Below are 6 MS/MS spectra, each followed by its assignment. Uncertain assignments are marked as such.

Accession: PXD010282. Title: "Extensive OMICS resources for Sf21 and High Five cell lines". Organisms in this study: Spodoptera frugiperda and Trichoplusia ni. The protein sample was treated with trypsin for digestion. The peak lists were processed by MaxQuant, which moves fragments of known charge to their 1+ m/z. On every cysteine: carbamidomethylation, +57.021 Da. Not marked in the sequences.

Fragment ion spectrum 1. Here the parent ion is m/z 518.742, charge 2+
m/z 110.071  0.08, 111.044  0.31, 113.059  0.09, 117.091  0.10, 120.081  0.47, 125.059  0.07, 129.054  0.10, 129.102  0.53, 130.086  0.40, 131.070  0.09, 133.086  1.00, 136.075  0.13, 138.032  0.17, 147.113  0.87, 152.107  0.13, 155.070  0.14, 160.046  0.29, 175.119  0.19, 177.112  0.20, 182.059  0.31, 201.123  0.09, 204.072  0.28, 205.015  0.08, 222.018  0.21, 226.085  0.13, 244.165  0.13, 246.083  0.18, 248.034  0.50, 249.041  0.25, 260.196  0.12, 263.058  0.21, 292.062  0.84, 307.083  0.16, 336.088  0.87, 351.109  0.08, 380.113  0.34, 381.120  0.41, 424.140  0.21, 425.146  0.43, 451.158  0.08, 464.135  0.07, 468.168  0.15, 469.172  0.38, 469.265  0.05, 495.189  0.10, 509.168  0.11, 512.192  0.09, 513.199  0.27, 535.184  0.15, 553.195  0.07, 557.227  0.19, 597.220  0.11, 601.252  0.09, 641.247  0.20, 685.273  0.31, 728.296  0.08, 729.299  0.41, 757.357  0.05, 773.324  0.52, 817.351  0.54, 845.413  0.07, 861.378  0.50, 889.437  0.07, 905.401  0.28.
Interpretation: unidentified

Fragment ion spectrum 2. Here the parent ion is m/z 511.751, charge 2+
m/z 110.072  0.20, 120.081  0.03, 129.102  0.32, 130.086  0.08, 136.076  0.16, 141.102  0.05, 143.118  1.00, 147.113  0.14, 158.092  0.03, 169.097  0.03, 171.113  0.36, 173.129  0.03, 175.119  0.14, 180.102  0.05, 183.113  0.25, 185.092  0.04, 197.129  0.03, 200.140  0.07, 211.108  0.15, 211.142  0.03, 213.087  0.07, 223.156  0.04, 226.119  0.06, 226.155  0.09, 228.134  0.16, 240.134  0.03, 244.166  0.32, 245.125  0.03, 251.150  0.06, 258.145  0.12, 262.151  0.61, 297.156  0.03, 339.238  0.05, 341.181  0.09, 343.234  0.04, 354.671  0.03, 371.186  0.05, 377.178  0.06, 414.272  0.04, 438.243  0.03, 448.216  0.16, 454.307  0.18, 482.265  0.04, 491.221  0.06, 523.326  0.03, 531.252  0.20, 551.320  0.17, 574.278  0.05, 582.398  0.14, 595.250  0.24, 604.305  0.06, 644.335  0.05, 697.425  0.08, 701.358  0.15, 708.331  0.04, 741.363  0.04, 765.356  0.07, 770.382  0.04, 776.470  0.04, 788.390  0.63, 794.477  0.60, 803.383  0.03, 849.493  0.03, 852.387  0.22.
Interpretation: unassigned

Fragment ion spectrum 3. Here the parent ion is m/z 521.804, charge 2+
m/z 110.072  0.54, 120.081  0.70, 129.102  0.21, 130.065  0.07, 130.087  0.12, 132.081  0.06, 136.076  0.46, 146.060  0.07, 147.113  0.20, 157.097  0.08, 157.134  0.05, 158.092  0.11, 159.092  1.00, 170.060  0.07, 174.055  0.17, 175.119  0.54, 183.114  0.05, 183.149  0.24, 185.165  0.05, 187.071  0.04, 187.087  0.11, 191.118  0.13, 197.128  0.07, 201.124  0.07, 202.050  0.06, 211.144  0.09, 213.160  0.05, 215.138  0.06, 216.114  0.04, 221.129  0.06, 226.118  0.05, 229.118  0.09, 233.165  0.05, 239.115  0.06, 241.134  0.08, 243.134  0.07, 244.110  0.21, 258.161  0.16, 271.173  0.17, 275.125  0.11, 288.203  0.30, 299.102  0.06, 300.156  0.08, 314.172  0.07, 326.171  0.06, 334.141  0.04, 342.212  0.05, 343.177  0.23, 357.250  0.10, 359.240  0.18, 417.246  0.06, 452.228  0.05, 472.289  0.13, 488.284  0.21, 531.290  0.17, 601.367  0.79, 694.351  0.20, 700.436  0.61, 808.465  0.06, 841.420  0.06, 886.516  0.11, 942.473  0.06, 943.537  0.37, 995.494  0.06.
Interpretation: VGWVLEAIR
How sure: confident, 99%
Peaks accounted for: 159.09 is imm. W, 601.37 is y(5), 700.44 is y(6), 175.12 is y(1), 943.54 is y(8), 288.20 is y(2), 343.18 is b(3), 244.11 is GW internal, 129.10 is a(2), 488.28 is y(4), 359.24 is y(3), 886.52 is y(7), 158.09 is y(1)-NH3, 157.10 is b(2), 243.13 is LE internal, 314.17 is LEA internal, 215.14 is LE-CO internal, 342.21 is y(3)-NH3, 185.17 is VL-CO internal, 213.16 is VL internal, 216.11 is GW-CO internal

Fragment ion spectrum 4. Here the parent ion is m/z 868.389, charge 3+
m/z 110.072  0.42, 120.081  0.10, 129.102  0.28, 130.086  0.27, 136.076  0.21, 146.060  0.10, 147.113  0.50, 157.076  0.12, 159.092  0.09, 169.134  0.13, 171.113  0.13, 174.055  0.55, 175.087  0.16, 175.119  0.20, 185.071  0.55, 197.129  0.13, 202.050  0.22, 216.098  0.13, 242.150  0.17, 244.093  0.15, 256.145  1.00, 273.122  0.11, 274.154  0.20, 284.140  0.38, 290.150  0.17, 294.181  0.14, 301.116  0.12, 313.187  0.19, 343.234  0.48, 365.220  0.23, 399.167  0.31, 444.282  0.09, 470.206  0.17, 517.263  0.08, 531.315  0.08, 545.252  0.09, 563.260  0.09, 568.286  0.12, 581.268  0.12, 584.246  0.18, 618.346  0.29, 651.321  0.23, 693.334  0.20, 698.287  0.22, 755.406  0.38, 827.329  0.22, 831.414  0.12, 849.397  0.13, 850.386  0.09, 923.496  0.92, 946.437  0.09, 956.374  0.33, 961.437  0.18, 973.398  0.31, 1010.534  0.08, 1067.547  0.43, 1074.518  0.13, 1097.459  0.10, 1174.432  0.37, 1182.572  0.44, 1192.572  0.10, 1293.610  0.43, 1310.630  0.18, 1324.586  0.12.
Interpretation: no confident match

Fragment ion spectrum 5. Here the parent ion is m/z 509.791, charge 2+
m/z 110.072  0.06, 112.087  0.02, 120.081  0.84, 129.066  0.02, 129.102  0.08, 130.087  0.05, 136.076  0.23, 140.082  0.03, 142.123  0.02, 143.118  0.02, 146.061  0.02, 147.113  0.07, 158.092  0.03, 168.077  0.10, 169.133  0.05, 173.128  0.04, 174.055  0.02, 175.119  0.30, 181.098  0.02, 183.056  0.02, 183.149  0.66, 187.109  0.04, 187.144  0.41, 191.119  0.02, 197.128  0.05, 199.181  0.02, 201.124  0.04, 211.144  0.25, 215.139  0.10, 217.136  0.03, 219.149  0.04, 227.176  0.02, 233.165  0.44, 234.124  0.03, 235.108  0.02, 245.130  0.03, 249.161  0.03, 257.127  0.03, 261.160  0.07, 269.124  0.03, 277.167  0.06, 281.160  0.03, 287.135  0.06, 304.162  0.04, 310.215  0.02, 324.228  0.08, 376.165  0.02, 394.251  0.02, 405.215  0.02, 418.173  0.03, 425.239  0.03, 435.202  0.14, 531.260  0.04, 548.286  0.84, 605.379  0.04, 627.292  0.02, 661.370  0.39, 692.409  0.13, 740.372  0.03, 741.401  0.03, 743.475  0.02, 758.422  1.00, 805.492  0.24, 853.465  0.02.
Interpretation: LFPILMER
How sure: confident, 98%
Peaks accounted for: 758.42 is y(6), 548.29 is y(4), 120.08 is imm. F, 183.15 is PI-CO internal, 233.17 is a(2), 661.37 is y(5), 175.12 is y(1), 211.14 is PI internal, 435.20 is y(3), 324.23 is PIL internal, 261.16 is b(2), 287.14 is y(2)-NH3, 531.26 is y(4)-NH3, 304.16 is y(2), 158.09 is y(1)-NH3, 741.40 is y(6)-NH3, 418.17 is y(3)-NH3, 217.14 is FP-CO internal, 245.13 is FP internal, 227.18 is IL internal, 199.18 is IL-CO internal, 112.09 is imm. R-NH3

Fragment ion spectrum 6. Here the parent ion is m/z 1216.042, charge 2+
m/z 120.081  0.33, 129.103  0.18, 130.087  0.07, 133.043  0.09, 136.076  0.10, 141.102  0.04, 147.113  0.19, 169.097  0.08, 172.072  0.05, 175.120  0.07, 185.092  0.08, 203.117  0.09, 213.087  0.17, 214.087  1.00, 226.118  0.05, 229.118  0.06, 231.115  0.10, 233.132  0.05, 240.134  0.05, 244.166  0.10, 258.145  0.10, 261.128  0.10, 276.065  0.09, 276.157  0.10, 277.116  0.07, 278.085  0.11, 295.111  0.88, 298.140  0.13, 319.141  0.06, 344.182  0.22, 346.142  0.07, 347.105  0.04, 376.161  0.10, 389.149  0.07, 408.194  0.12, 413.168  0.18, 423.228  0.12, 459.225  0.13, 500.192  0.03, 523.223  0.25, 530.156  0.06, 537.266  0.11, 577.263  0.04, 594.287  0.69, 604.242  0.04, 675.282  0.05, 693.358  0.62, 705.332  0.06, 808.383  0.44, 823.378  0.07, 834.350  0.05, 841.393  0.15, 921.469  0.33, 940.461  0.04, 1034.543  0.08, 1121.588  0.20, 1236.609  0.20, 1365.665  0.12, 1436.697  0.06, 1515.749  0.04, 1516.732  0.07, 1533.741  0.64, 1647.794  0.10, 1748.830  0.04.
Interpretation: unknown